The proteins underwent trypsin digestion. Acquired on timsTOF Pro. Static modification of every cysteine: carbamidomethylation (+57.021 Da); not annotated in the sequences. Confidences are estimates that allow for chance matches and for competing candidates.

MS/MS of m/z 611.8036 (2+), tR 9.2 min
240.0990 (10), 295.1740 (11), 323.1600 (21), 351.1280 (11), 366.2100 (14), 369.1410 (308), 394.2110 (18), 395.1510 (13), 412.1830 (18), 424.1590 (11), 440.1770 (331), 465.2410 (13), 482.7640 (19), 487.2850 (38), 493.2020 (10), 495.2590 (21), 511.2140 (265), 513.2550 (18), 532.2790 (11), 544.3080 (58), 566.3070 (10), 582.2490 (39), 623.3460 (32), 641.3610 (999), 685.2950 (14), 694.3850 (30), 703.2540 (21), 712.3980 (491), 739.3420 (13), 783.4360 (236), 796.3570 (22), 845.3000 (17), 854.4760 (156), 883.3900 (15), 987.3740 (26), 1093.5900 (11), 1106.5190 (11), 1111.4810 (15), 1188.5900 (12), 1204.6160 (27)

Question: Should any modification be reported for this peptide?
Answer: Yes. Present: cyclisation to pyroglutamate on the N-terminus.

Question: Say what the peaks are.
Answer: y5 = 487.2850, y6 +G = 544.3080, y7 +P = 641.3610, y8 +A = 712.3980, y9 +A = 783.4360, y10 +A = 854.4760, b3 +(pyro)-QEQ = 369.1410, b4 +A = 440.1770, b5 +A = 511.2140, b6 +A = 582.2490, y7-H2O = 623.3460, y8-H2O = 694.3850, y11-H2O^2+ = 482.7640, b3-H2O = 351.1280, b5-H2O = 493.2020, a4 = 412.1830, internal-PGPAA = 394.2110, internal-PGPAAT = 495.2590

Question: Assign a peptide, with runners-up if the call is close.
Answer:
#1 (pyro)-QEQAAAPGPAATK, 0.99

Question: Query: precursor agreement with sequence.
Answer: The error is -5.2 ppm, given a calculated m/z of 611.8068.

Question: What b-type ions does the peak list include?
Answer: b3, b4, b5 and b6.